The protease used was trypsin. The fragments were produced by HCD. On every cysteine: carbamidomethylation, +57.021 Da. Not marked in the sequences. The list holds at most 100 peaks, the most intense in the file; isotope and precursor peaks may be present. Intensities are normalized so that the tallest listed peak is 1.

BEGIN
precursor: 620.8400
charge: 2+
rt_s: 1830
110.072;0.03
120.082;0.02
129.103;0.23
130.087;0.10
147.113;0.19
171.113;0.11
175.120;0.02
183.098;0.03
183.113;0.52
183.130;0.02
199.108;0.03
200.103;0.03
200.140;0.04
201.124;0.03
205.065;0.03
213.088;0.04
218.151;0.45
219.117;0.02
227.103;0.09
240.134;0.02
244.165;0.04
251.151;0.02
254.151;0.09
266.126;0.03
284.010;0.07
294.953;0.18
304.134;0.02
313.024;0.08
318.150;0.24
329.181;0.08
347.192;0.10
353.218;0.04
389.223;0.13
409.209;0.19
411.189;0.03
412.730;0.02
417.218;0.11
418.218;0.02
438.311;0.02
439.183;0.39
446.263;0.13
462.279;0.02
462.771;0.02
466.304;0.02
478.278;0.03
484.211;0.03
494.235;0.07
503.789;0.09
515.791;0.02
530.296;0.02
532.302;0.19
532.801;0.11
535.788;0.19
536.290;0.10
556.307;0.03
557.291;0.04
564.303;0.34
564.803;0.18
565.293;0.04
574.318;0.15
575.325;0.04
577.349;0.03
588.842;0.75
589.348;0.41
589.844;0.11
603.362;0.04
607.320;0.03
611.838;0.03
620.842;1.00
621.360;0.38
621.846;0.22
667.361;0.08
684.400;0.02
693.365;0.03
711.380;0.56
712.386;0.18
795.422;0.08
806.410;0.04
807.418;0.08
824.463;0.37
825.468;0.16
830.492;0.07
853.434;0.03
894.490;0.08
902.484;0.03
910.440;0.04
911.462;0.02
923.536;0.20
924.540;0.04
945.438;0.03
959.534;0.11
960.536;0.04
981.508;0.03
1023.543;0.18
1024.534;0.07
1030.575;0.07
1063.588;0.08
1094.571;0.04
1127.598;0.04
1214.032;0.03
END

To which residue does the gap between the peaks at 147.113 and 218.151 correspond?
Gap 71.038: alanine (A), residue mass 71.037.

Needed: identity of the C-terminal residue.
It is lysine (K).

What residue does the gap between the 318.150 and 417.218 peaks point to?
Gap 99.068: valine (V), residue mass 99.068.

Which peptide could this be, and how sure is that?
IGM[Oxidation]VIHQVEAK (almost certain, 99%)

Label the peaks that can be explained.
imm(H) at 110.072, y1-H2O at 129.103, y1-NH3 at 130.087, y1 at 147.113, b2 at 171.113, y2-H2O at 200.140, y2-NH3 at 201.124, int. GM[Oxidation] at 205.065, y2 at 218.151, int. IH at 251.151, b3-CH4SO at 254.151, int. HQ at 266.126, int. GM[Oxidation]V at 304.134, b3 at 318.150, y3-H2O at 329.181, y3 at 347.192, b4-CH4SO at 353.218, a4 at 389.223, b4 at 417.218, b4+i at 418.218, y4 at 446.263, b5-CH4SO at 466.304, int. VIHQ at 478.278, int. HQVE at 494.235, y9-CH4SO(2+) at 503.789, b5 at 530.296, y10-CH4SO(2+) at 532.302, y10-CH4SO(2+)+i at 532.801, y9(2+) at 535.788, y9(2+)+i at 536.290, y5-H2O at 556.307, y5-NH3 at 557.291, y10(2+) at 564.303, y10(2+)+i at 564.803, y5 at 574.318, y5+i at 575.325, parent-CH4SO(2+) at 588.842, parent-CH4SO(2+)+i at 589.348, parent-CH4SO(2+)+2i at 589.844, b6-CH4SO at 603.362, parent-H2O(2+) at 611.838, parent(2+) at 620.842, b6 at 667.361, y6-H2O at 693.365, y6 at 711.380, y6+i at 712.386, b7 at 795.422, y7 at 824.463, y7+i at 825.468, b8-CH4SO at 830.492, b8 at 894.490, y8 at 923.536, y8+i at 924.540, b9-CH4SO at 959.534, b9-CH4SO+i at 960.536, b9 at 1023.543, b10-CH4SO at 1030.575, y10-CH4SO at 1063.588, b10 at 1094.571, y10 at 1127.598

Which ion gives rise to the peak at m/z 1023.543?
That's b9 at m/z 1023.543, in other words the first 9 residues (IGMVIHQVE), charge 1+.

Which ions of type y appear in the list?
y1, y2, y3, y4, y5, y6, y7, y8, y9 and y10.

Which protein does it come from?
Spindlin-2B (SPIN2B, Q9BPZ2), residues 225 to 235.

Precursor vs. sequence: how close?
The m/z should be 620.8395 in theory, so the error is +0.7 ppm.